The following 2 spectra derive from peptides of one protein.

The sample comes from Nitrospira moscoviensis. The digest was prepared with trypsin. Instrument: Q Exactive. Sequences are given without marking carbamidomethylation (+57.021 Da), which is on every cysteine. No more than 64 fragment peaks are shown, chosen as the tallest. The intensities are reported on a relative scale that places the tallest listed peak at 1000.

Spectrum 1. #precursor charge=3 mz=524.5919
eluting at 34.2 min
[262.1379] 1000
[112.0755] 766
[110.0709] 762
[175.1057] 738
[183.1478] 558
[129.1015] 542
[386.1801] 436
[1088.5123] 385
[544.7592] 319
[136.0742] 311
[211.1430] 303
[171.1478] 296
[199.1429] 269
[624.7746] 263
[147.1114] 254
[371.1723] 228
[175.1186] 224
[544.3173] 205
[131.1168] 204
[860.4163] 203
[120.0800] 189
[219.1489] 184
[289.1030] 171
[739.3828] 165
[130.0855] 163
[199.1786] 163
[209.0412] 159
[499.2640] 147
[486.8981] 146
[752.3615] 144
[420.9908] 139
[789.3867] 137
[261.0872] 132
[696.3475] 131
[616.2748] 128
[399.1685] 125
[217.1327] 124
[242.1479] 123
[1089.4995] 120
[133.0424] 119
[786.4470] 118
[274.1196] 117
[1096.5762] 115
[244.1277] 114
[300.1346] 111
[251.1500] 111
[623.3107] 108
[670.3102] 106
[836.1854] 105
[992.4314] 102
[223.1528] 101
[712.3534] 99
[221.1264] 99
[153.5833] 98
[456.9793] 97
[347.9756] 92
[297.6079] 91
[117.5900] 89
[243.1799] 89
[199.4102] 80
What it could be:
- LPLCPMAQENRDK - 0.99
Ion assignments: y1 (147.1114); y2 (262.1379); y6 (789.3867); y7 (860.4163); y9 (1088.5123); y9++ (544.7592); y10++ (624.7746); y12+++ (486.8981); b2 (211.1430); b6 (712.3534); y1-H2O (129.1015); y1-NH3 (130.0855); y2-H2O (244.1277); a2 (183.1478); int(PMA) (300.1346); int(PLC) (371.1723); int(NRD) (386.1801); imm C(cam) (133.0424)

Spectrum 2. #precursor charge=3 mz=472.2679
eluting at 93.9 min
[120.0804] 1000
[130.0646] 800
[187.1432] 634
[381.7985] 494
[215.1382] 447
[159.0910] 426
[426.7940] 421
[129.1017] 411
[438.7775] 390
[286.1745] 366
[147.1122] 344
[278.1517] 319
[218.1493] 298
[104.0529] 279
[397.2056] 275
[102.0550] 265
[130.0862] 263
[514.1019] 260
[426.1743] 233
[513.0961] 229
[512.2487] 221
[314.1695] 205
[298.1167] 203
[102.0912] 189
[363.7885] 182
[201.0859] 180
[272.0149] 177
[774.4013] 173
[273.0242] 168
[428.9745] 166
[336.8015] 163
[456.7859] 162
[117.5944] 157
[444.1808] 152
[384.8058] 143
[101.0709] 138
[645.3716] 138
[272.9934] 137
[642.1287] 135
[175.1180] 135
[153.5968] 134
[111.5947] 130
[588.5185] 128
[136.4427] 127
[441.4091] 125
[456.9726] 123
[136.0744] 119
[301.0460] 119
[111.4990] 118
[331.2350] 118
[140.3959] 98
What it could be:
- TLAELIEWQIAK - 0.99
Ion assignments: y1 (147.1122); y2 (218.1493); y3 (331.2350); y5 (645.3716); b2 (215.1382); b3 (286.1745); y1-H2O (129.1017); y1-NH3 (130.0862); b4-H2O (397.2056); a2 (187.1432); int(LAE) (314.1695); imm Q (101.0709); imm E (102.0550); imm W (159.0910)

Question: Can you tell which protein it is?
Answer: 4-hydroxy-tetrahydrodipicolinate synthase (dapA, A0A0K2G8B5).

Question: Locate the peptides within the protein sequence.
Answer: TLAELIEWQIAK (22-33), LPLCPMAQENRDK (267-279).

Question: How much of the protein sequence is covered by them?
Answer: That is 25 of 290 residues, so 9%.